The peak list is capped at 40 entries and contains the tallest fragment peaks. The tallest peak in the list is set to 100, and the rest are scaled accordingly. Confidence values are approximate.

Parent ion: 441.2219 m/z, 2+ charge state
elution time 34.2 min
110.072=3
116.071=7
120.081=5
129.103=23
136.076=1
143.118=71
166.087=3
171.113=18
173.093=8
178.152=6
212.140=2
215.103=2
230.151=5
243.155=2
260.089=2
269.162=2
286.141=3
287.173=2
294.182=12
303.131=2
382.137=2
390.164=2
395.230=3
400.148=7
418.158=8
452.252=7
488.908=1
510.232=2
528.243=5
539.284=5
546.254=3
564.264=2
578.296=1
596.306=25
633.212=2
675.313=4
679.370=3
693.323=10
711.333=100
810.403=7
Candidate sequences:
1. AVDGSGTKF [firm]
Molecular formula: C38H60N10O14; Precursor error: +0.2 ppm; Intensity explained: 76%; Cleavages seen: 8 of 8; Protein: Ribosome biogenesis protein WDR12 (WDR12, Q9GZL7); Protein's organism: Homo sapiens; Observed mass: 880.429 Da
Peak labels:
- imm F, 120.081
- a2, 143.118
- y1, 166.087
- b2, 171.113
- int(TK-H2O), 212.140
- int(VD), 215.103
- int(TK), 230.151
- int(DGS), 260.089
- int(GTK-H2O), 269.162
- b3, 286.141
- int(GTK), 287.173
- y2, 294.182
- int(GSGT), 303.131
- y3, 395.230
- y4, 452.252
- y5, 539.284
- y6-H2O, 578.296
- y6, 596.306
- y7-H2O, 693.323
- y7, 711.333
- y8, 810.403

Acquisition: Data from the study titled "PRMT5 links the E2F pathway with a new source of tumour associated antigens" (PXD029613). Sample origin: Homo sapiens. Sample conditions: strain: HCT116; material: colon cancer cells. Protease digestion: not performed. For these measurements the instrument was Orbitrap Fusion Lumos.